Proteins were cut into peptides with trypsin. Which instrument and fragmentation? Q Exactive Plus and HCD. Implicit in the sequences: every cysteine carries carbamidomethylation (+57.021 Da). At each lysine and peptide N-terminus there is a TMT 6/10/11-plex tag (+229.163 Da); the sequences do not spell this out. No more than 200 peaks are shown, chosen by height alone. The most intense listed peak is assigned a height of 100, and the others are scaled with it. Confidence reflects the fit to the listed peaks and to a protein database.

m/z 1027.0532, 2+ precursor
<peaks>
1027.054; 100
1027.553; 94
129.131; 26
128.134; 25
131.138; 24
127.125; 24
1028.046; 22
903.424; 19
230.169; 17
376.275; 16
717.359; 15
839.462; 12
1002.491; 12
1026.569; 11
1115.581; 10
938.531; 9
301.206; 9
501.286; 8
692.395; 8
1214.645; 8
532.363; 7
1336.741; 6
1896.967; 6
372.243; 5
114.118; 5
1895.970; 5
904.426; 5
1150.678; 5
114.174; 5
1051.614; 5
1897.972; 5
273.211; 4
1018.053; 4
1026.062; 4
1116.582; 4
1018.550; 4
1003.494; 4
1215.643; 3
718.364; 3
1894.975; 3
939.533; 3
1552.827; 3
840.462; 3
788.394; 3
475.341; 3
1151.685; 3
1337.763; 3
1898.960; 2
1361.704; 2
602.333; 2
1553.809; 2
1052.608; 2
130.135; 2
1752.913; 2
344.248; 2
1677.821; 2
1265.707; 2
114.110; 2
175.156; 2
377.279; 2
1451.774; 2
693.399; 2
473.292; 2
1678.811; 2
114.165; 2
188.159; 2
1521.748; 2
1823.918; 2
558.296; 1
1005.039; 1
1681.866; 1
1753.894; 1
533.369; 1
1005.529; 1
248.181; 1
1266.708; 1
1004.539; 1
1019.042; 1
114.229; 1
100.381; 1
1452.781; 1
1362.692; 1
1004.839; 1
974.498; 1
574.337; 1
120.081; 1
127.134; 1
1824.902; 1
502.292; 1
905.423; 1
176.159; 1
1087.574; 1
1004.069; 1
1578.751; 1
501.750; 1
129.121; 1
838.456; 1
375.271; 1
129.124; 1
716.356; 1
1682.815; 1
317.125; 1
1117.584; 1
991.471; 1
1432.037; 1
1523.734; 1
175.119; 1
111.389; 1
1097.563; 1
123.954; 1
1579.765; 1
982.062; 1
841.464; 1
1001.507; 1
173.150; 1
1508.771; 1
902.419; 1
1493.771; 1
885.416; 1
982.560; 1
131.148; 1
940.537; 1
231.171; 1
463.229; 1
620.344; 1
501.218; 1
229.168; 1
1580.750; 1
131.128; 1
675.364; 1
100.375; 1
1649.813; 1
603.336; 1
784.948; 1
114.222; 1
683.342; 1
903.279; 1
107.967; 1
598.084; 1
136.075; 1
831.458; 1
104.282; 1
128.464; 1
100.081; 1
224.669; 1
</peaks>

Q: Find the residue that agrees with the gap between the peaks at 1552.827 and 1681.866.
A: Taking the difference yields 129.039, in agreement with glutamate (E), residue mass 129.043.

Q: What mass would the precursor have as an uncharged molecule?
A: 2052.092 Da, which is the difference m/z − 1.00728 multiplied by 2.

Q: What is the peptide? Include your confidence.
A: AAETDADVIVFCGVK
Probability correct: 99%

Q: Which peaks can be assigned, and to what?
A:
1027.05 → parent²⁺
1027.55 → parent²⁺ isotope
129.13 → tag reporter
128.13 → tag reporter
131.14 → tag reporter
127.13 → tag reporter
1028.05 → parent²⁺ 2nd isotope
903.42 → b7
230.17 → tag ion
376.28 → y1
717.36 → b5
839.46 → y5
1002.49 → b8
1115.58 → b9
938.53 → y6
301.21 → b1
501.29 → b3
692.40 → y4
1214.65 → b10
532.36 → y3
1336.74 → y10
372.24 → b2
904.43 → b7 isotope
1150.68 → y8
1051.61 → y7
273.21 → a1
1018.05 → parent-H2O²⁺
1116.58 → b9 isotope
1018.55 → parent-H2O²⁺ isotope
1003.49 → b8 isotope
1215.64 → b10 isotope
718.36 → b5 isotope
939.53 → y6 isotope
1552.83 → y12
840.46 → y5 isotope
788.39 → b6
475.34 → y2
1151.69 → y8 isotope
1361.70 → b11
602.33 → b4
1052.61 → y7 isotope
130.14 → tag reporter
1752.91 → y14
344.25 → a2
1677.82 → b14
1265.71 → y9
377.28 → y1 isotope
1451.77 → y11
693.40 → y4 isotope
473.29 → a3
1678.81 → b14 isotope
1521.75 → b12
1681.87 → y13
533.37 → y3 isotope
1266.71 → y9 isotope
1452.78 → y11 isotope
974.50 → a8
574.34 → a4
120.08 → immonium F
127.13 → tag reporter
502.29 → b3 isotope
905.42 → b7 2nd isotope
1087.57 → a9
1578.75 → b13
129.12 → tag reporter
317.13 → int CGV
1117.58 → b9 2nd isotope
1097.56 → b9-H2O
1579.77 → b13 isotope
841.46 → y5 2nd isotope
885.42 → b7-H2O
131.15 → tag reporter
940.54 → y6 2nd isotope
231.17 → tag ion isotope
675.36 → y4-NH3
603.34 → b4 isotope

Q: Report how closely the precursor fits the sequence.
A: Compared with the calculated m/z (1027.0556), the error amounts to -2.4 ppm.

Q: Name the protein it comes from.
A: Quinolinate synthase (nadA, A0A3T1CGI1), residues 55 to 69.

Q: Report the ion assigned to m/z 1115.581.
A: m/z 1115.581 = b9; the first 9 residues (AAETDADVI), charge 1+.